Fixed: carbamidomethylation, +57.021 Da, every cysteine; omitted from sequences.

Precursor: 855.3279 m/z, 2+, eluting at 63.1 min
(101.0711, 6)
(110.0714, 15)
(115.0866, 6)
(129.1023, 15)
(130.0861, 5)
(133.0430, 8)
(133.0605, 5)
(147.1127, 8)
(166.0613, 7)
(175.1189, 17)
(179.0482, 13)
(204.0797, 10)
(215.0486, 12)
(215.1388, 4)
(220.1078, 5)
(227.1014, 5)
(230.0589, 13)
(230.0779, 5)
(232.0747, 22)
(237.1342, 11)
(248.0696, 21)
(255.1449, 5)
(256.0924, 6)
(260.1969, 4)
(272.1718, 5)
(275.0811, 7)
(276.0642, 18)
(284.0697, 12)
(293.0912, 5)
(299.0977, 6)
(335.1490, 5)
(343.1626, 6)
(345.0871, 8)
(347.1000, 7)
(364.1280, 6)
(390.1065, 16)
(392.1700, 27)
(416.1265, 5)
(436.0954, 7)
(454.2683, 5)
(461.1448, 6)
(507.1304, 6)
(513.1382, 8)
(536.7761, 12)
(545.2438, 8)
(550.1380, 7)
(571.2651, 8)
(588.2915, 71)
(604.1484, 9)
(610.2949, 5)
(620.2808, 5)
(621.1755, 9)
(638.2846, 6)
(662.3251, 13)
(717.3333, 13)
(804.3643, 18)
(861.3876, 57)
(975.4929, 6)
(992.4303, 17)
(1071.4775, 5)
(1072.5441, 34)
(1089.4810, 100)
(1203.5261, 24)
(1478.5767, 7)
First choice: ACN(deam)CNPMGSEPVGCR
Confidence: 99%
Monoisotopic mass: 1708.6426 Da
Matched intensity: 64%
Backbone bonds with an ion: 12 of 14
Annotation: y1+ (175.1189), y2+ (335.1490), y3+ (392.1700), y5+ (588.2915), y6+ (717.3333), y7+ (804.3643), y8+ (861.3876), y9+ (992.4303), y10+ (1089.4810), y10++ (545.2438), y11+ (1203.5261), y13+ (1478.5767), b2+ (232.0747), b3+ (347.1000), b4+ (507.1304), b5+ (621.1755), y5-NH3+ (571.2651), y10-H2O+ (1071.4775), b5-NH3+ (604.1484), a2+ (204.0797), int. EP (227.1014), int. CN(deam)-CO (248.0696), int. CN (275.0811), int. CN(deam) (276.0642), int. N(deam)CN (390.1065), int. CN(deam)C (436.0954), int. CN(deam)CN (550.1380), immonium C(cam) (133.0430)

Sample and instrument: Sampled organism(s): Homo sapiens. Proteins were subjected to digestion with trypsin. For these spectra the fragmentation method was HCD.